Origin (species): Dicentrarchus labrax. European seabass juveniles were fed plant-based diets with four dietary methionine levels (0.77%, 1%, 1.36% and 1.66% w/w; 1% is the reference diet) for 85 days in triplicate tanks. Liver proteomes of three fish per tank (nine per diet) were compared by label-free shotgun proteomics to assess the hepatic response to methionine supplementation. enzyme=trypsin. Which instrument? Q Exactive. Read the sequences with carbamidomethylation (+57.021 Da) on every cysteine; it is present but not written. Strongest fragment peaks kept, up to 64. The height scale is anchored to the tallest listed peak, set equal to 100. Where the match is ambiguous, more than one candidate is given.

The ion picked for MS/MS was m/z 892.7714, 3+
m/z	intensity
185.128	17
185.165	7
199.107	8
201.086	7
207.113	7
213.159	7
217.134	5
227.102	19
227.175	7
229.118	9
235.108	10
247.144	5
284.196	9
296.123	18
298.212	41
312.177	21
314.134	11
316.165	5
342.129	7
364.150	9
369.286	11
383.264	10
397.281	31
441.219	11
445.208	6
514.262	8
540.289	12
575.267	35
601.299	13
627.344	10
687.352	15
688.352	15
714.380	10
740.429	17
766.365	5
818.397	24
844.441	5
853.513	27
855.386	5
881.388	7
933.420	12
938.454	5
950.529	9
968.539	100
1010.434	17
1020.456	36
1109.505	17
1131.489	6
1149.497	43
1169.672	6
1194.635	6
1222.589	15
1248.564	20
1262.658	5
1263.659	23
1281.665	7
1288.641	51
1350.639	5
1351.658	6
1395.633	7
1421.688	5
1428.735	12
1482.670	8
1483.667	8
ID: ERVELLLDPESFVESDMFVEHR
Confidence: 99%
Molecular formula: C118H182N30O39S; Monoisotopic mass: 2675.2901 Da; Error: +0.8 ppm; Matched intensity: 59%; Bond coverage: 16 of 21; Taxon: Dicentrarchus labrax; Precursor neutral mass: 2675.292 Da
Fragment assignments:
mz,ion
199.107,internal PE-CO
207.113,internal SF-CO
227.102,internal PE
227.175,internal LL
229.118,internal VE
235.108,internal SF
247.144,internal FV
296.123,internal PES-H2O
312.177,y2+
314.134,internal PES
342.129,internal DPE
364.150,internal ESF
441.219,y3+
514.262,b4+
540.289,y4+
627.344,b5+
687.352,y5+
740.429,b6+
818.397,y6+
853.513,b7+
933.420,y7+
950.529,b8-H2O+
968.539,b8+
1020.456,y8+
1131.489,y9-H2O+
1149.497,y9+
1194.635,b10+
1248.564,y10+
1263.659,b11-H2O+
1281.665,b11+
1395.633,y11+
1428.735,b12+
1482.670,y12+
1483.667,y12+ 13C